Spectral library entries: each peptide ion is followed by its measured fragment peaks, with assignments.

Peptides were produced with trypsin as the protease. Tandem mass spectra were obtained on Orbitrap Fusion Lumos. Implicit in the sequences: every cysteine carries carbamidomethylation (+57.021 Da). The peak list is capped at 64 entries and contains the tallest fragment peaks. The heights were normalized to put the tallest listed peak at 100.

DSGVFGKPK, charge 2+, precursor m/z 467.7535
576.349(100)[y5] 129.102(48)[y1-H2O] 242.077(47)[b3-H2O] 244.165(35)[y2] 732.439(34)[y7]
175.071(27)[a2] 429.281(23)[y4] 260.087(20)[b3] 333.191(20)[internal-FGK] 185.055(15)[b2-H2O]
331.160(15)[a4] 186.123(15)[internal-GK] 203.066(11)[b2] 675.417(9)[y6] 226.155(9)[y2-H2O]
120.081(8)[immonium F] 359.155(8)[b4] 819.471(8)[y8] 130.050(6) 313.151(4)
147.113(4)[y1] 372.261(4)[y3] 558.338(4) 157.097(4)[internal-GV] 197.056(3)
157.061(3) 704.371(3) 916.481(3) 244.130(3)[internal-SGV] 430.295(2)
806.404(2) 219.149(2) 361.186(2)[internal-GVFG] 304.165(2)[internal-GVF] 143.118(2)
224.066(2) 130.086(2)[y1-NH3] 489.277(2) 338.214(2)[y6++] 115.050(2)
136.075(2) 341.144(1)[b4-H2O] 620.296(1) 411.271(1)[y4-H2O] 199.107(1)
226.118(1)[internal-SGV-H2O] 175.118(1) 214.081(1) 311.167(1) 719.372(1)
440.263(1) 139.050(1) 283.144(1)
Confidence: high, 99%